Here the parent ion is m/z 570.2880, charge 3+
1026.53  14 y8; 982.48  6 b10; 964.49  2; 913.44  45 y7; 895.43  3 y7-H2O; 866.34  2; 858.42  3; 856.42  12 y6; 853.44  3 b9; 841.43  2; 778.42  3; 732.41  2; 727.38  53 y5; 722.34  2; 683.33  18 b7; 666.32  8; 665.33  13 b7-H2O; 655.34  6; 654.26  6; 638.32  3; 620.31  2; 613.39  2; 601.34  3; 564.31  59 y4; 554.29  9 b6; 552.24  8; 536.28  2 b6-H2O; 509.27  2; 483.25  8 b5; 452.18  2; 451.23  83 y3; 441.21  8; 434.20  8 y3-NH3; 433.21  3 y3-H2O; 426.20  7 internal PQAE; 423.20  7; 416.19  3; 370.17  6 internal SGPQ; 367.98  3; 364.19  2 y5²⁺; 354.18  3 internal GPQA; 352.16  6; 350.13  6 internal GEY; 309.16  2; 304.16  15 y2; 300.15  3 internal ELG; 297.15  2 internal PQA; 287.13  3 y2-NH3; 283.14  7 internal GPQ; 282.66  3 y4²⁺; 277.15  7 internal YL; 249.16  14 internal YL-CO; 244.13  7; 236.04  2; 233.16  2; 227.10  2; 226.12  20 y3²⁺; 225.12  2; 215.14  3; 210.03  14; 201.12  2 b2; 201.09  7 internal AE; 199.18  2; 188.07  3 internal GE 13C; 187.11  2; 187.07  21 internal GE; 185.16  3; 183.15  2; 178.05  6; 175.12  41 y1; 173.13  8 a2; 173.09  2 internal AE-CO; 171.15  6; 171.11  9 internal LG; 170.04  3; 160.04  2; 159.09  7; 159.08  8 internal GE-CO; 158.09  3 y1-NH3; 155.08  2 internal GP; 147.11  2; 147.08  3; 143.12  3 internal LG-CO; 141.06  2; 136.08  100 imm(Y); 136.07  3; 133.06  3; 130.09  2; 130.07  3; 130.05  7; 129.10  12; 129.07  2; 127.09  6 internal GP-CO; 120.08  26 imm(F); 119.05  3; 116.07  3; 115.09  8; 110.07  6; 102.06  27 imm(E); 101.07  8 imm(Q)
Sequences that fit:
1. LSGPQAELGEYLFER (confident)
Calculated mass: 1707.8468 Da | Mass error: -2.7 ppm | Explained intensity: 77% | Bond coverage: 11 of 14 | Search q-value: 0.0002 | Stretches of unproven order: L1-S2, G3-Q5

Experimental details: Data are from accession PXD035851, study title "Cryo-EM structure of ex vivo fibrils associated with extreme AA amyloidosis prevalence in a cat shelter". The sample analysed here came from Felis catus. AA amyloid fibrils were extracted post-mortem from the kidney of a domestic short hair cat that died of renal failure in a shelter with high AA amyloidosis prevalence. The fibril extract was analysed by cryo-EM for structure and by LC-MS/MS to identify the fibril protein (serum amyloid A). There is a single proteomics run and no comparison groups. Kidney amyloid fibrils extracted by collagenase digestion, Tris-EDTA homogenisation and water extraction; urea/DTT solubilised, alkylated, trypsin digested, C18 cleanup; nanoLC C18 70 min gradient, Q Exactive positive mode, top-10 HCD DDA. The sample: strain: domestic short hair; material: kidney; health: AA amyloidosis with renal failure; setting: animal shelter. For digestion, trypsin was used. MS/MS on Q Exactive, fragmentation by HCD.